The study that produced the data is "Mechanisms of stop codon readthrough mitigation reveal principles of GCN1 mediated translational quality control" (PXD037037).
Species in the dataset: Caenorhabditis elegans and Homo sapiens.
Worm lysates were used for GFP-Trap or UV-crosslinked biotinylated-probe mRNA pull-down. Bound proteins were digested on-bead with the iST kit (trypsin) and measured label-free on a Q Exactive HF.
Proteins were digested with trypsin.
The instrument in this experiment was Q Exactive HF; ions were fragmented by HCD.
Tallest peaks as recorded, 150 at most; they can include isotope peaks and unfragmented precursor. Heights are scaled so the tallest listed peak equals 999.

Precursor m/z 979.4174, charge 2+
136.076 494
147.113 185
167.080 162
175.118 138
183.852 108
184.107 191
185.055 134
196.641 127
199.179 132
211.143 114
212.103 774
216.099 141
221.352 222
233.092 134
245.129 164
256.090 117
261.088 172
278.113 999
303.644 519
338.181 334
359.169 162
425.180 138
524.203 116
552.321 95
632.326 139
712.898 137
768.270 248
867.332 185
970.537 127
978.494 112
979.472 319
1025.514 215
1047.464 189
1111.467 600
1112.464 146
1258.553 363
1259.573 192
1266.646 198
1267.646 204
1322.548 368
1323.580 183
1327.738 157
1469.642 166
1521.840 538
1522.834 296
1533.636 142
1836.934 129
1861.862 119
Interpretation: YNFPNPNPFVEDDM[+15.9949]DK (confidence 0.99)
Modified residues: oxidation on M14 | Formula: C87H120N20O30S | Monoisotopic mass: 1956.8200 Da | Mass error: +0.1 ppm | Matched intensity: 41% | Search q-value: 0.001 | Protein match: Eukaryotic translation initiation factor 3 subunit D (EIF3D, O15371) | Position in protein: 335-350 | Taxon: Homo sapiens | Measured neutral mass: 1956.820 Da | Order not fixed by the main ion series: Y1-N2, P4-N5, P6-N7, P8-F9, E11-D12, D13-D15
Labelled peaks:
  278.113 b2
  1111.467 y9
  136.076 imm Y
  1322.548 y11
  1258.553 y11-CH4SO
  768.270 y6
  1047.464 y9-CH4SO
  867.332 y7
  147.113 y1
  261.088 b2-NH3
  1469.642 y13-CH4SO
  359.169 int NFP
  1112.464 y9 iso1
  1533.636 y13
  425.180 b3
  524.203 y4